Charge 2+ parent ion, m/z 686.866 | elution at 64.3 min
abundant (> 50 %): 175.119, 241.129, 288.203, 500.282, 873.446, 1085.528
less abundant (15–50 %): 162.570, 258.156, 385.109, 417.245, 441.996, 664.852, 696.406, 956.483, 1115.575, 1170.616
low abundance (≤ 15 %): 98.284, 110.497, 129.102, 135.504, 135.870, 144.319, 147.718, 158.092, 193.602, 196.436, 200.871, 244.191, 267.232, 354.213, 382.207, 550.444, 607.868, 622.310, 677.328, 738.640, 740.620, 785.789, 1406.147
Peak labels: 175.12 = y1 +R | 288.20 = y2 +L | 417.25 = y3 +E | 677.33 = y5 +ME | 873.45 = y7 +PV | 1115.58 = y9 +LE | 258.16 = b2 +TR | 500.28 = b4 +LE | 696.41 = b6 +PV | 956.48 = b8 +ME | 1085.53 = b9 +E | 158.09 = y1-NH3 | 241.13 = b2-NH3 | 354.21 = b3-NH3
Hits:
  TRLEPVMEELR, 99%
Mods: none; Monoisotopic mass: 1371.7180 Da; Matched intensity: 61%; Cleavages seen: 6 of 10; Observed mass: 1371.717 Da; Order not shown by the fragments: T1-R2, L3-E4, P5-V6, M7-E8

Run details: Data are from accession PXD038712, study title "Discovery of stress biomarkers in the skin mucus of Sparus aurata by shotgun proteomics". The origin of the sample is Sparus aurata. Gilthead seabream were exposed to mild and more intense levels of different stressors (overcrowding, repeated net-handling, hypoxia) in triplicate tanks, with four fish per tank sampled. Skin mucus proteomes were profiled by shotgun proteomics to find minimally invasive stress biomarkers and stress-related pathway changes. Recorded for this sample: material: skin mucus; treatment: hypoxia. Digestion: trypsin. Mass spectrometer: Q Exactive.